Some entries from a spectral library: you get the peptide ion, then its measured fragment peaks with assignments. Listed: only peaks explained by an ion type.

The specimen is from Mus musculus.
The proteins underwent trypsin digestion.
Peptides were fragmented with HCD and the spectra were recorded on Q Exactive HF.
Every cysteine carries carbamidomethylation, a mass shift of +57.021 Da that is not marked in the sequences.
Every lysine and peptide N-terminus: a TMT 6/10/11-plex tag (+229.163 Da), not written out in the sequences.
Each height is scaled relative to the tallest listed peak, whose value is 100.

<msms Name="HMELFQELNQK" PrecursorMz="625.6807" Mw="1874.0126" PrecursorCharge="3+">
<peak_list>
<peak mz="120.081" intensity="96.9" annotation="F immonium"/>
<peak mz="230.114" intensity="2.8" annotation="internal QE-CO"/>
<peak mz="230.170" intensity="83.0" annotation="cleaved tag"/>
<peak mz="233.165" intensity="10.7" annotation="internal LF-CO"/>
<peak mz="240.098" intensity="4.9" annotation="internal QE-H2O"/>
<peak mz="258.109" intensity="10.1" annotation="internal QE"/>
<peak mz="261.160" intensity="9.9" annotation="internal LF"/>
<peak mz="276.135" intensity="10.8" annotation="internal FQ"/>
<peak mz="314.159" intensity="18.1" annotation="b3++"/>
<peak mz="339.234" intensity="9.5" annotation="a1"/>
<peak mz="367.228" intensity="37.7" annotation="b1"/>
<peak mz="370.702" intensity="5.6" annotation="b4++"/>
<peak mz="376.275" intensity="59.1" annotation="y1"/>
<peak mz="486.325" intensity="4.5" annotation="y2-H2O"/>
<peak mz="487.307" intensity="16.5" annotation="y2-NH3"/>
<peak mz="498.270" intensity="18.8" annotation="b2"/>
<peak mz="504.335" intensity="19.3" annotation="y2"/>
<peak mz="599.318" intensity="5.2" annotation="a3"/>
<peak mz="601.351" intensity="15.2" annotation="y3-NH3"/>
<peak mz="618.378" intensity="35.7" annotation="y3"/>
<peak mz="627.313" intensity="100.0" annotation="b3"/>
<peak mz="712.401" intensity="13.8" annotation="a4"/>
<peak mz="731.462" intensity="13.4" annotation="y4"/>
<peak mz="740.397" intensity="64.4" annotation="b4"/>
<peak mz="843.479" intensity="3.8" annotation="y5-NH3"/>
<peak mz="859.470" intensity="5.0" annotation="a5"/>
<peak mz="860.508" intensity="3.3" annotation="y5"/>
<peak mz="887.464" intensity="19.2" annotation="b5"/>
<peak mz="1015.523" intensity="9.6" annotation="b6"/>
</peak_list>
</msms>
Certainty: 99%

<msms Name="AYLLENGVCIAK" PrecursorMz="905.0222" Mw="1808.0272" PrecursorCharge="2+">
<peak_list>
<peak mz="133.043" intensity="3.3" annotation="C(cam) immonium"/>
<peak mz="136.076" intensity="5.2" annotation="Y immonium"/>
<peak mz="172.072" intensity="1.3" annotation="internal NG"/>
<peak mz="230.170" intensity="100.0" annotation="cleaved tag"/>
<peak mz="243.134" intensity="1.4" annotation="internal LE"/>
<peak mz="246.127" intensity="4.5" annotation="internal CI-CO"/>
<peak mz="249.160" intensity="3.5" annotation="internal YL-CO"/>
<peak mz="271.140" intensity="5.8" annotation="internal NGV"/>
<peak mz="273.212" intensity="29.0" annotation="a1"/>
<peak mz="274.122" intensity="3.4" annotation="internal CI"/>
<peak mz="277.155" intensity="4.2" annotation="internal YL"/>
<peak mz="301.115" intensity="1.5" annotation="internal ENG"/>
<peak mz="301.207" intensity="60.0" annotation="b1"/>
<peak mz="317.128" intensity="5.2" annotation="internal GVC"/>
<peak mz="345.159" intensity="1.2" annotation="internal CIA"/>
<peak mz="357.177" intensity="1.4" annotation="internal LEN"/>
<peak mz="376.275" intensity="38.1" annotation="y1"/>
<peak mz="414.199" intensity="1.1" annotation="internal LENG"/>
<peak mz="436.275" intensity="18.5" annotation="a2"/>
<peak mz="447.313" intensity="32.0" annotation="y2"/>
<peak mz="464.271" intensity="75.5" annotation="b2"/>
<peak mz="549.360" intensity="17.5" annotation="a3"/>
<peak mz="560.397" intensity="10.5" annotation="y3"/>
<peak mz="577.355" intensity="58.2" annotation="b3"/>
<peak mz="662.444" intensity="3.9" annotation="a4"/>
<peak mz="690.439" intensity="28.5" annotation="b4"/>
<peak mz="703.402" intensity="1.3" annotation="y4-NH3"/>
<peak mz="720.428" intensity="21.5" annotation="y4"/>
<peak mz="791.489" intensity="5.3" annotation="a5"/>
<peak mz="819.482" intensity="20.4" annotation="b5"/>
<peak mz="876.517" intensity="8.8" annotation="y6"/>
<peak mz="896.506" intensity="1.5" annotation="precursor-NH3++"/>
<peak mz="933.524" intensity="10.4" annotation="b6"/>
<peak mz="990.551" intensity="19.4" annotation="b7"/>
<peak mz="1061.619" intensity="5.0" annotation="a8"/>
<peak mz="1089.615" intensity="8.0" annotation="b8"/>
<peak mz="1101.592" intensity="3.0" annotation="y8-H2O"/>
<peak mz="1119.601" intensity="7.8" annotation="y8"/>
<peak mz="1232.620" intensity="2.4" annotation="b9-NH3"/>
<peak mz="1232.686" intensity="4.5" annotation="y9"/>
<peak mz="1249.645" intensity="6.1" annotation="b9"/>
<peak mz="1345.769" intensity="3.4" annotation="y10"/>
<peak mz="1362.722" intensity="1.2" annotation="b10"/>
<peak mz="1508.829" intensity="1.3" annotation="y11"/>
</peak_list>
</msms>
Certainty: 99%